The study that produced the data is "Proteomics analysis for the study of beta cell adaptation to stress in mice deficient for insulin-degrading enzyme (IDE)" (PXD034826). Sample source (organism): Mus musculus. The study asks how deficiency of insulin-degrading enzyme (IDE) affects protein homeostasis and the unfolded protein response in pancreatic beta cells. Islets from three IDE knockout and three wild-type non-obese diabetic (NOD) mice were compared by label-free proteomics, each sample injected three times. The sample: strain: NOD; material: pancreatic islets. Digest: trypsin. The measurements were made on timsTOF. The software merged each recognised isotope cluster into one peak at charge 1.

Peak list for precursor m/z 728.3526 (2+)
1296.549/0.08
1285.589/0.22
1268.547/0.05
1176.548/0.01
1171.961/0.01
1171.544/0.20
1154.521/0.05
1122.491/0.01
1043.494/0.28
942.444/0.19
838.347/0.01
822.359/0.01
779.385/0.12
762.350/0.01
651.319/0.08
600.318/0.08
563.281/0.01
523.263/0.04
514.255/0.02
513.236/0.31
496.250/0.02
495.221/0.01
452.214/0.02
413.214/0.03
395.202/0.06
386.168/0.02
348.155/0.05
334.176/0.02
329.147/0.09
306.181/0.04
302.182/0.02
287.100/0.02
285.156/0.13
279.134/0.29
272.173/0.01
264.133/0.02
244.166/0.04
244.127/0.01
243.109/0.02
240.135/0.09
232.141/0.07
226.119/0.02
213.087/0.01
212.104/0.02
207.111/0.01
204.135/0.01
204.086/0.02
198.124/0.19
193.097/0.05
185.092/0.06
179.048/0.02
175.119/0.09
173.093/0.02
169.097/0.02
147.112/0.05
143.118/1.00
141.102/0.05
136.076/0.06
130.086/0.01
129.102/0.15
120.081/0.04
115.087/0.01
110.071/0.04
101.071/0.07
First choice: (+57.02)-INQTYQQQYGR
Confidence: 80%
Lower-ranked matches: -
Annotated peaks:
y1+ 175.119
y2+ 232.141
y3+ 395.202
y4+ 523.263
y5+ 651.319
y6+ 779.385
y7+ 942.444
y8+ 1043.494
y9+ 1171.544
y10+ 1285.589
b2+ 285.156
b3+ 413.214
b4+ 514.255
y6-NH3+ 762.350
y8-H2O++ 513.236
y9-NH3+ 1154.521
y10-NH3+ 1268.547
b4-H2O+ 496.250
a1+ 143.118
internal NQ 243.109
imm Q 101.071
imm Y 136.076